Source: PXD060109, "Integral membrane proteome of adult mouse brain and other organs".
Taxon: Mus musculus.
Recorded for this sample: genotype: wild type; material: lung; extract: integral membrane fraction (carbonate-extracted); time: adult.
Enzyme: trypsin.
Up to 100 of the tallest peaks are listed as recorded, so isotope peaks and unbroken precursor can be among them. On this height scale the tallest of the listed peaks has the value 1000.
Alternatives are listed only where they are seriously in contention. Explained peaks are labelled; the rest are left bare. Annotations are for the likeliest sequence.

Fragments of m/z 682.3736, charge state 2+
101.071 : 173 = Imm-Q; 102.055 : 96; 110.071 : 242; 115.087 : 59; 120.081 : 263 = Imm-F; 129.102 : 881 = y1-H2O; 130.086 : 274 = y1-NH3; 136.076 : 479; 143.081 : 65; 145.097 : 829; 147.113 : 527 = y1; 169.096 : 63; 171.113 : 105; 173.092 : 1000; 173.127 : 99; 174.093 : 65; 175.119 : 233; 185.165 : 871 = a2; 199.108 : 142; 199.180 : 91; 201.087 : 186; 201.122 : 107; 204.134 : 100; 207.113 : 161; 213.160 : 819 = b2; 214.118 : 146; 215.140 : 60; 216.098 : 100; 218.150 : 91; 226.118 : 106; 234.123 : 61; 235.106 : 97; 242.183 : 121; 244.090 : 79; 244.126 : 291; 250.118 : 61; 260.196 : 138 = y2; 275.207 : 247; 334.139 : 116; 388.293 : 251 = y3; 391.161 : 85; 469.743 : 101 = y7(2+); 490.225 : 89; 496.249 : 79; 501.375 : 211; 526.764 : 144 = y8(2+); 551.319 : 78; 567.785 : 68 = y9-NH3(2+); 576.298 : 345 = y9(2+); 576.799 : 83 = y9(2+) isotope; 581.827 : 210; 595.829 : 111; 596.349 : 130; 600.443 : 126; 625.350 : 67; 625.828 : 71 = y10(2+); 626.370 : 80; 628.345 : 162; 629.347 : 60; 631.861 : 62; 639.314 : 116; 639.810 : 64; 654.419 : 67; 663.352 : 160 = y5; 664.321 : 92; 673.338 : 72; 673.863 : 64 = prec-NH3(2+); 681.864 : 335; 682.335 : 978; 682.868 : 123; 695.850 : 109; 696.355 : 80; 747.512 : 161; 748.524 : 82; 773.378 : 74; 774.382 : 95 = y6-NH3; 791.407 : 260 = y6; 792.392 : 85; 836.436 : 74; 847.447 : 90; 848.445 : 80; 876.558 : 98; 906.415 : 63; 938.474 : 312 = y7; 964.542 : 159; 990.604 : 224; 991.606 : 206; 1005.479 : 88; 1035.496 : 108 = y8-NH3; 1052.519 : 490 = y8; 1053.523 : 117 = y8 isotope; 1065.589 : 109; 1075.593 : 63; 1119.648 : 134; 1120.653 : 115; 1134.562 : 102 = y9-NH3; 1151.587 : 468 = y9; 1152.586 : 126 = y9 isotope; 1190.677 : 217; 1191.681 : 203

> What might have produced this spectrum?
{"LVVNFQC[+57.0215]DKLK": 0.99}
Probable second peptide in the scan: TAAENEFVLLKK/2 at m/z 681.88, with 173.092 is b2 | 275.207 is y2 | 501.375 is y4 | 600.443 is y5 | 747.512 is y6 | 876.558 is y7 | 990.604 is y8 | 1119.648 is y9 | 1190.677 is y10